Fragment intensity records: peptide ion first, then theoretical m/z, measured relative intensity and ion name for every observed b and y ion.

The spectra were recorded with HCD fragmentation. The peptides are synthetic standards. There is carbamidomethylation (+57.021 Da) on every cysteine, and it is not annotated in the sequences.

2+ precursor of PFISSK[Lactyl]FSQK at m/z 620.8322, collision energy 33
147.113	32	y(1)+
245.128	100	b(2)+
275.171	4	y(2)+
358.213	14	b(3)+
362.203	26	y(3)+
445.245	7	b(4)+
509.272	23	y(4)+
709.388	13	y(5)+
796.420	26	y(6)+
883.452	97	y(7)+
996.536	97	y(8)+
1143.604	45	y(9)+

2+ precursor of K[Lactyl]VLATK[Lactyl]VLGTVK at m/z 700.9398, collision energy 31
147.113	48	y(1)+
246.181	19	y(2)+
300.192	98	b(2)+
347.229	13	y(3)+
404.250	24	y(4)+
413.276	38	b(3)+
459.287	1	y(8)++
484.313	2	b(4)+
494.806	4	y(9)++
499.318	6	b(8)++
517.334	9	y(5)+
551.348	1	y(10)++
585.361	8	b(5)+
600.882	2	y(11)++
616.403	19	y(6)+
785.477	6	b(6)+
816.519	13	y(7)+
884.545	2	b(7)+
917.567	27	y(8)+
988.604	60	y(9)+
997.629	2	b(8)+
1054.651	1	b(9)+
1101.688	100	y(10)+
1200.756	6	y(11)+

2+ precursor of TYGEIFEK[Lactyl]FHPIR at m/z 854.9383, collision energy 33
175.119	17	y(1)+
265.118	27	b(2)+
288.203	3	y(2)+
322.140	23	b(3)+
385.256	64	y(3)+
435.253	1	y(6)++
451.182	23	b(4)+
522.315	30	y(4)+
564.266	3	b(5)+
573.309	8	y(8)++
629.851	6	y(9)++
662.814	3	b(10)++
669.383	23	y(5)+
694.372	3	y(10)++
711.335	1	b(6)+
711.340	1	b(11)++
722.883	10	y(11)++
804.414	3	y(12)++
869.499	32	y(6)+
998.542	41	y(7)+
1040.494	1	b(8)+
1145.610	100	y(8)+
1258.694	40	y(9)+
1324.621	12	b(10)+
1387.737	9	y(10)+
1444.758	56	y(11)+
1534.758	2	b(12)+
1607.822	2	y(12)+

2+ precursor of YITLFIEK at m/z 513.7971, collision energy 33
147.113	12	y(1)+
276.155	24	y(2)+
277.155	19	b(2)+
378.202	5	b(3)+
389.239	27	y(3)+
536.308	33	y(4)+
649.392	12	y(5)+
750.440	100	y(6)+
751.439	39	b(6)+
863.524	14	y(7)+

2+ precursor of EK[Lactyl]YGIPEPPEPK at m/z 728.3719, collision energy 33
147.113	11	y(1)+
244.166	14	y(2)+
330.166	25	b(2)+
397.208	3	y(7)++
470.261	6	y(4)+
493.229	4	b(3)+
550.251	19	b(4)+
567.314	100	y(5)+
793.409	63	y(7)+
906.493	3	y(8)+
963.515	13	y(9)+
1126.578	22	y(10)+